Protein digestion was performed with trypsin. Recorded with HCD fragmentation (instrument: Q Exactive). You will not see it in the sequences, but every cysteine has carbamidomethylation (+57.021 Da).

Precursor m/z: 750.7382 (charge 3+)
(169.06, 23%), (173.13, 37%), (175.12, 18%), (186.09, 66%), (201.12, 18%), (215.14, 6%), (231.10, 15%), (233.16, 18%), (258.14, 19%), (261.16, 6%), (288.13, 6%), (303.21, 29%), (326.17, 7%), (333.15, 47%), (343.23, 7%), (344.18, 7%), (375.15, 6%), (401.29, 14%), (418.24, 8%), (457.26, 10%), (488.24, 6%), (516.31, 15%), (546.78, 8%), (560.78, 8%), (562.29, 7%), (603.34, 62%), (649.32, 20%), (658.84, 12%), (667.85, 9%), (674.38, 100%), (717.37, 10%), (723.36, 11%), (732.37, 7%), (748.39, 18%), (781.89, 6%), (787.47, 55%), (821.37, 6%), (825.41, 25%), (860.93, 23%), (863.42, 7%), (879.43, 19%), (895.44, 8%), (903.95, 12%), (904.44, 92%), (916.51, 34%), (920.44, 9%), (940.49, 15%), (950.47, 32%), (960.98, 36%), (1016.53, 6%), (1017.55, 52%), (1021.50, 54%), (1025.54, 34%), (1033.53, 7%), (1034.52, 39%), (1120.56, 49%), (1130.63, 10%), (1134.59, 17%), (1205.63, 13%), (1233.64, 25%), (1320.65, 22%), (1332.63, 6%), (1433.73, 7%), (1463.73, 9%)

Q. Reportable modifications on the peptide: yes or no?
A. No reportable modification.

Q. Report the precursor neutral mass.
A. That works out to 2249.193 Da: (m/z − 1.00728) × 3.

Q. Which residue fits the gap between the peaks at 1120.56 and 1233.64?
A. The observed gap, 113.08, agrees with the residue mass of leucine or isoleucine (L/I), 113.08.

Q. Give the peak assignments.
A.
- 175.12: y1 +R
- 401.29: y3 +LL
- 516.31: y4 +D
- 603.34: y5 +S
- 674.38: y6 +A
- 787.47: y7 +L
- 916.51: y8 +E
- 1017.55: y9 +T
- 1130.63: y10 +I
- 940.49: y17++
- 1025.54: y19++ +GL
- 201.12: b2 +SL
- 258.14: b3 +G
- 1120.56: b11
- 560.78: b11++
- 1233.64: b12 +I
- 667.85: b13++ +T
- 1463.73: b14 +E
- 732.37: b14++
- 1016.53: y19-H2O++
- 658.84: b13-H2O++
- 723.36: b14-H2O++
- 173.13: a2
- 215.14: internal IT
- 231.10: internal TE
- 326.17: internal ITE-H2O
- 344.18: internal ITE
- 457.26: internal ITEL

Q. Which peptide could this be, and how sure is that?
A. SLGLGPTHEEVITELASDLLR
Confidence: almost certain

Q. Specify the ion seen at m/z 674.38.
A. The ion y6 gives the peak at m/z 674.38; it corresponds to the last 6 residues (ASDLLR), charge 1+.

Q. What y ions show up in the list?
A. y1, y3, y4, y5, y6, y7, y8, y9, y10, y17 and y19.

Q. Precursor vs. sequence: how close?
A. Calculation gives m/z 750.7374, hence an error of +1.1 ppm.

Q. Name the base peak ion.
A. m/z 674.38 is assigned as y6, that is, the last 6 residues (ASDLLR), charge 1+.